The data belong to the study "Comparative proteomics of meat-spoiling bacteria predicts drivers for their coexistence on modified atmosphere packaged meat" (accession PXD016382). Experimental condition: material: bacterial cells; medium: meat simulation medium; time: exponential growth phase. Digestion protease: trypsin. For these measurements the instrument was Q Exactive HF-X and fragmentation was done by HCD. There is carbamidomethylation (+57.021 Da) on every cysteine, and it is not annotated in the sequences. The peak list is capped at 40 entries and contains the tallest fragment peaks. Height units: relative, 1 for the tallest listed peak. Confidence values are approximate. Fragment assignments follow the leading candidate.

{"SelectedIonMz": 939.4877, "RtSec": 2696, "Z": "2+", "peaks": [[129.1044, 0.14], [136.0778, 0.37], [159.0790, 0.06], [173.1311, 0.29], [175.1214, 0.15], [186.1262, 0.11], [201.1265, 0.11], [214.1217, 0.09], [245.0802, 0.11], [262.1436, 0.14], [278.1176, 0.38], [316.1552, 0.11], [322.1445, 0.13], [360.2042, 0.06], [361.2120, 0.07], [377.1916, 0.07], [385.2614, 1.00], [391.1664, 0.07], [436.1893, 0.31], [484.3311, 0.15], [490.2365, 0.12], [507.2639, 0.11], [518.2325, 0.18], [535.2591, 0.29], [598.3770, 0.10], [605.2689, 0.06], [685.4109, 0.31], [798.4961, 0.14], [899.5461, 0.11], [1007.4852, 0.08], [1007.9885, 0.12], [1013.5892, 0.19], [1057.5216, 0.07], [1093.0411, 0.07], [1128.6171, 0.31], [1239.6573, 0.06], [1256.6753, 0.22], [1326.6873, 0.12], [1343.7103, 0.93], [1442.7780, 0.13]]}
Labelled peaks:
m/z 175.1214: y1
m/z 385.2614: y3
m/z 484.3311: y4
m/z 598.3770: y5
m/z 685.4109: y6
m/z 798.4961: y7
m/z 899.5461: y8
m/z 1013.5892: y9
m/z 1128.6171: y10
m/z 1256.6753: y11
m/z 1343.7103: y12
m/z 1442.7780: y13
m/z 159.0790: b2
m/z 322.1445: b3
m/z 436.1893: b4
m/z 535.2591: b5
m/z 1239.6573: y11-17
m/z 1326.6873: y12-17
m/z 518.2325: b5-17
m/z 605.2689: b6-17
m/z 507.2639: a5
m/z 173.1311: LS-28 internal
m/z 186.1262: NV-28 internal
m/z 201.1265: LS internal
m/z 214.1217: NV internal
m/z 278.1176: YN internal
m/z 136.0778: Imm-Y
Leading candidate: SAYNVSQDNTLSNVPLR
Probability correct: 99%
Explained intensity: 84%; Backbone bonds with an ion: 14 of 16; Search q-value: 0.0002; Neutral mass: 1876.961 Da